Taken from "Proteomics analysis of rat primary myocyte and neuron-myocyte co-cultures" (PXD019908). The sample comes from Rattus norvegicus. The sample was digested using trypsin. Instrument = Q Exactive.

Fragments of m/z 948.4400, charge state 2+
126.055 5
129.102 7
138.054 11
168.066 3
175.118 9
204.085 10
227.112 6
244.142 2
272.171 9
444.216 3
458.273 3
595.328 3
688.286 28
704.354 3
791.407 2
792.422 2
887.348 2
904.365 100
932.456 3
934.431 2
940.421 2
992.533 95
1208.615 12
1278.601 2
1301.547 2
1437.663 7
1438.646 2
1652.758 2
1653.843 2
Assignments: 175.118 [y(1)], 227.112 [b(2)-NH3], 244.142 [b(2)], 272.171 [y(2)], 444.216 [b(4)], 458.273 [y(4)], 595.328 [y(5)], 688.286 [b(6)], 887.348 [b(8)-NH3], 904.365 [b(8)], 992.533 [y(9)], 1208.615 [y(11)], 1301.547 [b(12)], 1438.646 [b(13)], 1652.758 [y(15)]
Putative peptide: SRAEEDTDPNSVHSVPR 99%
Modifications: none; Matched intensity: 82%; Bonds covered: 8 of 16; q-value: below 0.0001; Taxon: Rattus norvegicus; Measured neutral mass: 1894.865 Da; Residues whose order the peaks leave open: S1-R2, A3-E4, E5-D6, T7-D8, P9-V12, S14-V15